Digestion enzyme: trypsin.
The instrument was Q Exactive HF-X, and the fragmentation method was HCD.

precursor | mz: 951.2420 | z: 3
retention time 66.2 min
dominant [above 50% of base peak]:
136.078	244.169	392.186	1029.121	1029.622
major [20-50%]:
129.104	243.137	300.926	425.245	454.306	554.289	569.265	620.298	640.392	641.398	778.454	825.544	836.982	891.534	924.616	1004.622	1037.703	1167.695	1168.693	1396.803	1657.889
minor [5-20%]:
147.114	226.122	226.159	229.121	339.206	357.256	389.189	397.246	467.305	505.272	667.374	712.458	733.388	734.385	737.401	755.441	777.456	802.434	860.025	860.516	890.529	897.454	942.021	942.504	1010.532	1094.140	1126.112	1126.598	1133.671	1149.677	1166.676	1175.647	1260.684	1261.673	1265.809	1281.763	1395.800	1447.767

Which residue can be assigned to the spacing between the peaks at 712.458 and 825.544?
Between the peaks lies a gap of 113.086, matching leucine or isoleucine (L/I), for which the residue mass is 113.084.

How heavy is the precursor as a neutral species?
M = (m/z − 1.00728) × 3 = 2850.704 Da.

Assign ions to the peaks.
147.114 y1, 712.458 y7, 825.544 y8, 924.616 y9, 1037.703 y10, 1265.809 y12, 860.025 y16++, 1029.121 y19++, 425.245 b4, 554.289 b5, 667.374 b6, 1133.671 b10, 737.401 b13++, 129.104 y1-H2O, 777.456 b7-H2O, 778.454 b7-NH3, 339.206 internal PQL, 467.305 internal LKPQ, 569.265 internal PNELD, 1029.622 y19++ M+1

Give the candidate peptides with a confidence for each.
(pyro)-QSILELKPQLPNELDILVIARPAVAK [0.99]
Looks chimeric with: LDYLDLYLIHWPLPK/2 at m/z 950.04, with 229.121 b2, 244.169 y2, 357.256 y3, 392.186 b3, 454.306 y4, 505.272 b4, 620.298 b5, 640.392 y5, 733.388 b6, 890.529 y7